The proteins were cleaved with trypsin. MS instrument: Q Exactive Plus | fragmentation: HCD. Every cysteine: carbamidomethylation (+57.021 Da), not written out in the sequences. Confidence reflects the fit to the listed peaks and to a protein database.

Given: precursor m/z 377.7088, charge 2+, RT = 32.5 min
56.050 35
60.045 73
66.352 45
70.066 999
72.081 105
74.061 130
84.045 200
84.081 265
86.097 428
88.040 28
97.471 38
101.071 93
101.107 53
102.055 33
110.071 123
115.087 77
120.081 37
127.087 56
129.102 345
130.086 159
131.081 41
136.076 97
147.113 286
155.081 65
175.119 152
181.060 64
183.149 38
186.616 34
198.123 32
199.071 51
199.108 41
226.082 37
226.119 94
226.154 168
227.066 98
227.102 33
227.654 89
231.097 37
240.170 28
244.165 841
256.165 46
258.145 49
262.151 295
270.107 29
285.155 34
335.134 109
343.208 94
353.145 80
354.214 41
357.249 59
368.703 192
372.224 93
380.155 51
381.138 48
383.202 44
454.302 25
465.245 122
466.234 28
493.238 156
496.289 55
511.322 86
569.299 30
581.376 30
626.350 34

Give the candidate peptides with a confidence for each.
QDGPLPK
Estimated probability: 0.99

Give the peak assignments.
mz,ion
70.066,P immonium
244.165,y2
86.097,L/I immonium
129.102,y1-H2O
147.113,y1
84.081,K-NH3 immonium
84.045,Q-NH3 immonium
368.703,precursor-H2O^2+
226.154,y2-H2O
130.086,y1-NH3
493.238,b5-H2O
227.066,b2-NH3
101.071,a1
227.654,y4^2+
511.322,y5
155.081,internal GP
357.249,y3
127.087,internal GP-CO
101.107,K immonium
380.155,b4-H2O
381.138,b4-NH3
256.165,y5^2+
226.082,b2-H2O
626.350,y6
270.107,internal DGP
88.040,D immonium
454.302,y4

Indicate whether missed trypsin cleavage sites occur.
Zero missed sites.

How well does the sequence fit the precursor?
Calculated m/z 377.7083 implies an error of +1.2 ppm.